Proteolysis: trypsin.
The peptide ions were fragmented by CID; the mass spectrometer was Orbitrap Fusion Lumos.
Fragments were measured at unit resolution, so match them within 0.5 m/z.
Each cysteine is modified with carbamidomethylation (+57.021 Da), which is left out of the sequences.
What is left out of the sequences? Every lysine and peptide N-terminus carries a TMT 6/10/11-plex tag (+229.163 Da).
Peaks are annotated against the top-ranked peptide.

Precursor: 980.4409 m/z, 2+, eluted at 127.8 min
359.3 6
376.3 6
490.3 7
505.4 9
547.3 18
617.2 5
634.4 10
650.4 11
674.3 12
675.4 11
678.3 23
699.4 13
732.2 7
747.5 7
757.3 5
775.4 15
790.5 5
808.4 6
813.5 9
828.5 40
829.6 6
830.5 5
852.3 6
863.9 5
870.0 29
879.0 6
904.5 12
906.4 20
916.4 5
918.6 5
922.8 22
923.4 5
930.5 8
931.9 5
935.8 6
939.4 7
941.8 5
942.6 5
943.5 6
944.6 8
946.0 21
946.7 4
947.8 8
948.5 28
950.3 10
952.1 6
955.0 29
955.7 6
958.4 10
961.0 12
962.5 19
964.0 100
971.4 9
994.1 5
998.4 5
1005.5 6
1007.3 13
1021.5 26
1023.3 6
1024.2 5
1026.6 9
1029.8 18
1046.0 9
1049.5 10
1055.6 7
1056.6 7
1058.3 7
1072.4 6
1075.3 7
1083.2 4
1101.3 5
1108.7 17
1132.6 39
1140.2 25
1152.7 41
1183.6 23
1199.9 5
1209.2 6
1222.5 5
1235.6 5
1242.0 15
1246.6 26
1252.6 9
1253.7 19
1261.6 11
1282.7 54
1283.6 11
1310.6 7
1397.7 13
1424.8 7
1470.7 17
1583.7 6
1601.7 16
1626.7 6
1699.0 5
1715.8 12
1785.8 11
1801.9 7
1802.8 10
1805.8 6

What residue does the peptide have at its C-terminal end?
Arginine, i.e. R.

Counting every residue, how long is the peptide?
14 amino acid residues.

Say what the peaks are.
699.4 y5; 828.5 y6; 943.5 y7; 1282.7 y10; 1470.7 y12; 1601.7 y13; 359.3 b1; 490.3 b2; 547.3 b3; 678.3 b4; 775.4 b5; 904.5 b6; 1132.6 b8; 1261.6 b9; 1785.8 b13; 1583.7 y13-H2O; 757.3 b5-H2O; 650.4 a4; 747.5 a5; 971.4 precursor-H2O^2; 829.6 y6 13C; 1283.6 y10 13C

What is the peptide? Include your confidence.
EMGMPELDEYTMER
How sure: 99%

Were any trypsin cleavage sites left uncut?
Missed cleavages: none.